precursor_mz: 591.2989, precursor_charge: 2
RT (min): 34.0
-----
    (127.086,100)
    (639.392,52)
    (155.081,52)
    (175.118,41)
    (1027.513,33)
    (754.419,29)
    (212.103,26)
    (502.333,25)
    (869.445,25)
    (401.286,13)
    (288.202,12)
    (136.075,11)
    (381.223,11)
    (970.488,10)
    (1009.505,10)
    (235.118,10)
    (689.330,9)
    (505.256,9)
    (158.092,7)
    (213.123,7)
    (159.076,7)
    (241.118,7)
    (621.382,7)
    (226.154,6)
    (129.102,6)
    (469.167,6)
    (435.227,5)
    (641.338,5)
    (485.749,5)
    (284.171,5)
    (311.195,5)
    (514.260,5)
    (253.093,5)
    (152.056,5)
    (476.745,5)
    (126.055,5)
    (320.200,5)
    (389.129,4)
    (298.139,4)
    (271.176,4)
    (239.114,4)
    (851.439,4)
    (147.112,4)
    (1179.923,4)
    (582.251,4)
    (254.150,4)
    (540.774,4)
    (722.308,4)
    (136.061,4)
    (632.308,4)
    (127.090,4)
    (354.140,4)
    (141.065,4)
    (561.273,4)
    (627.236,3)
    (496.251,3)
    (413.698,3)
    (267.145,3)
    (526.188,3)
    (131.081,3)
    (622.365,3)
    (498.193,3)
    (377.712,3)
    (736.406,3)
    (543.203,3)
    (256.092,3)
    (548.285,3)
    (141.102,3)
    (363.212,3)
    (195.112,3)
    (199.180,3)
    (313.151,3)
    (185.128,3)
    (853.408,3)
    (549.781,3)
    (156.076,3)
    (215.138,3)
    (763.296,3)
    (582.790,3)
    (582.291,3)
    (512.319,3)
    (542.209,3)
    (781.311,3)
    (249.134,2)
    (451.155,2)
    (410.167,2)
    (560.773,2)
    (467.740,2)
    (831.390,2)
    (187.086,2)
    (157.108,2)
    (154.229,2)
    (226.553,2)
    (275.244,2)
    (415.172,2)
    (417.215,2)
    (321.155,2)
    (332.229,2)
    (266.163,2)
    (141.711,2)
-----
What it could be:
#1 (+26.02)-GAGTDDHTLIR - 90%
Theoretical neutral mass: 1180.5836 Da
Precursor error: -0.3 ppm
Intensity explained: 73%
Bond coverage: 10 of 10
From protein: Annexin A5 (ANXA5, P08758)
Neutral mass: 1180.583 Da
Residues whose order the peaks leave open: none
Marked peaks:
y1	175.118
y2	288.202
y3	401.286
y4	502.333
y5	639.392
y5(2+)	320.200
y6	754.419
y6(2+)	377.712
y7	869.445
y7(2+)	435.227
y8	970.488
y8(2+)	485.749
y9	1027.513
y9(2+)	514.260
y10(2+)	549.781
b2	155.081
b3	212.103
b4	313.151
b6	543.203
b8	781.311
y1-H2O	157.108
y1-NH3	158.092
y2-NH3	271.176
y5-H2O	621.382
y5-NH3	622.365
y5-H2O(2+)	311.195
y6-H2O	736.406
y7-H2O	851.439
y8-H2O(2+)	476.745
y9-H2O	1009.505
y9-H2O(2+)	505.256
y10-H2O(2+)	540.774
b5-H2O	410.167
b8-H2O	763.296
a2	127.086
prec-H2O(2+)	582.291
prec-NH3(2+)	582.790
GT-CO internal	131.081
GT-H2O internal	141.065
GT internal	159.076
TL internal	215.138
HT internal	239.114
DH internal	253.093
DHT internal	354.140
GTDD internal	389.129
TDDH internal	469.167

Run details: Source species: Homo sapiens. Protease used: trypsin. MS instrument: Q Exactive HF | fragmentation: HCD.